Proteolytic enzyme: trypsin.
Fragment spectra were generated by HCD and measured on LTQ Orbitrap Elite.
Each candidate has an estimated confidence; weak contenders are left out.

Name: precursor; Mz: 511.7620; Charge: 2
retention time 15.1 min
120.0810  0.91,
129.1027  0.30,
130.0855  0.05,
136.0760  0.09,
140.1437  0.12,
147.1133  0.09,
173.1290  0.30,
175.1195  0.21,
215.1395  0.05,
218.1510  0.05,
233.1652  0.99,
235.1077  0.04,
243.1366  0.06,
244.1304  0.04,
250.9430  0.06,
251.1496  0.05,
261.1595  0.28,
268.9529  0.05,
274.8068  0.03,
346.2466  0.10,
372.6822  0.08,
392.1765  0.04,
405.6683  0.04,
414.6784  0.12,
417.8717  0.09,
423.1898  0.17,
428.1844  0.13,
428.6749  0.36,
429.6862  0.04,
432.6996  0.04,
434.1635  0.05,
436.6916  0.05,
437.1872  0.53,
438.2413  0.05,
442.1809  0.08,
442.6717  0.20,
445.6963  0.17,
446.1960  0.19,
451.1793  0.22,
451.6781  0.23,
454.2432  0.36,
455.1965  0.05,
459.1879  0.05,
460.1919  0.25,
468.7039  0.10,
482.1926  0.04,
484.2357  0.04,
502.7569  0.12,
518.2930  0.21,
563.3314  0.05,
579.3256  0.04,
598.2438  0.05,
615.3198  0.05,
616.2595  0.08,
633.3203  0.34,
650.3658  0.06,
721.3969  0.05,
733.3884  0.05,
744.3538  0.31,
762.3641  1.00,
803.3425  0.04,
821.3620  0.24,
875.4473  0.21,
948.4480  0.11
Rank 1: FLEDGDKAK (firm)
Share of listed intensity explained: 49% | Bonds covered: 7 of 8 | Precursor neutral mass: 1021.509 Da
Fragment assignments:
| m/z | ion |
|---|---|
| 120.0810 | imm. F |
| 129.1027 | y1-H2O |
| 130.0855 | y1-NH3 |
| 147.1133 | y1 |
| 215.1395 | int(LE-CO) |
| 218.1510 | y2 |
| 233.1652 | a2 |
| 243.1366 | int(LE) |
| 244.1304 | int(DK) |
| 261.1595 | b2 |
| 346.2466 | y3 |
| 372.6822 | y7-H2O^2+ |
| 502.7569 | precursor-H2O^2+ |
| 518.2930 | y5 |
| 633.3203 | y6 |
| 744.3538 | y7-H2O |
| 762.3641 | y7 |
| 875.4473 | y8 |